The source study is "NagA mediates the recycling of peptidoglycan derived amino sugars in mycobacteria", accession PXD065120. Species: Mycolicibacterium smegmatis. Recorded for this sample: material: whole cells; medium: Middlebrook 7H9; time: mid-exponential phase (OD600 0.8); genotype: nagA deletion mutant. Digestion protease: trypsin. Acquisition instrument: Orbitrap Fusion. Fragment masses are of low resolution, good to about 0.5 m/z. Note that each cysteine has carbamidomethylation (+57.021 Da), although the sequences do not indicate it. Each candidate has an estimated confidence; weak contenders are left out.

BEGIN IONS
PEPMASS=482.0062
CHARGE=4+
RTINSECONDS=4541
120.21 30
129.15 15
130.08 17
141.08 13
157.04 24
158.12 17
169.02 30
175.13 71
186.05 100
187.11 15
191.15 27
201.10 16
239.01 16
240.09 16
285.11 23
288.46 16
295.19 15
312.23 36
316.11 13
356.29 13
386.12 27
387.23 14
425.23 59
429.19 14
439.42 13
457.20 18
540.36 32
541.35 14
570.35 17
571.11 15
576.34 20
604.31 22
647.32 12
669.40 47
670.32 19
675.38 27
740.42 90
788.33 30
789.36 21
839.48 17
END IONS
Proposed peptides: {"AFTHFALLANVAEDIHR": 0.99}
Mods: none; Precursor mass error: +0.1 ppm; Explained intensity: 57%; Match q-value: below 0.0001; Protein match: Phosphoenolpyruvate carboxylase (ppc, A0QWX4); Order not shown by the fragments: A1-H4, L8-N10
Peak identities: 175.13 y1; 312.23 y2; 425.23 y3; 540.36 y4; 669.40 y5; 740.42 y6; 839.48 y7; 457.20 b4; 604.31 b5; 675.38 b6; 788.33 b7; 295.19 y2-NH3; 201.10 b2-H2O; 191.15 a2; 576.34 a5; 647.32 a6; 120.21 imm(F); 541.35 y4 13C; 670.32 y5 13C